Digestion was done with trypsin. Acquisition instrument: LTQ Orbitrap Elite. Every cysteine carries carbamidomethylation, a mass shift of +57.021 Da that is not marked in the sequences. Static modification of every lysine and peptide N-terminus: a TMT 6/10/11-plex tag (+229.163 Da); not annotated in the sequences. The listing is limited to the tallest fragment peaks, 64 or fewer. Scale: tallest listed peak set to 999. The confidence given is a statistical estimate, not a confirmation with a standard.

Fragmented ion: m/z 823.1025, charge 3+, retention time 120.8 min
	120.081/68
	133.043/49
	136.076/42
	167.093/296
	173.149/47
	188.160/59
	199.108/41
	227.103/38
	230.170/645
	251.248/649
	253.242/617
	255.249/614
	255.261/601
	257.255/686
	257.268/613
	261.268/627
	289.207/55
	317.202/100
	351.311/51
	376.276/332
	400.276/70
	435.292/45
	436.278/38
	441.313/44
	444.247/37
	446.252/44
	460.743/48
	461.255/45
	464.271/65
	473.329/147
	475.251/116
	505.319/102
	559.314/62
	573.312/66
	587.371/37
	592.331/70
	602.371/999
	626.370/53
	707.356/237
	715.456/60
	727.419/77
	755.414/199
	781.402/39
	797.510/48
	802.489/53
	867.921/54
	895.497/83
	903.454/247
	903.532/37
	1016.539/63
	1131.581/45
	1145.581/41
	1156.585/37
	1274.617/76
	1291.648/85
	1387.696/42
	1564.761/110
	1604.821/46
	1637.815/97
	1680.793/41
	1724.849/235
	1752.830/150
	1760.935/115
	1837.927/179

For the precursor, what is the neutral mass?
Applying (m/z − 1.00728) × 3 yields 2466.286 Da.

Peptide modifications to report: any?
No reportable modification.

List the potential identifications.
#1 SFQDGRIEELCTSIPEK 0.99

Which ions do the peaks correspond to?
602.371 = y3; 230.170 = intact tag; 376.276 = y1; 903.454 = b6-NH3; 707.356 = b4; 1724.849 = a13; 1752.830 = b13; 1760.935 = y13; 1564.761 = b11; 505.319 = y2; 317.202 = b1; 1291.648 = b9; 1274.617 = b9-NH3; 592.331 = b3; 120.081 = immonium F; 464.271 = b2; 1016.539 = b7-NH3; 715.456 = y4; 289.207 = a1; 867.921 = b13-H2O^2; 802.489 = y5; 133.043 = immonium C(cam); 460.743 = b6^2; 1387.696 = b10-NH3; 1145.581 = b8-NH3; 436.278 = a2; 903.532 = y6

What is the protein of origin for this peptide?
Vitellogenin domain-containing protein (MGAL_10B076141, A0A8B6HLJ4), residues 123 to 139; the same sequence is also encoded elsewhere (other genes: 1).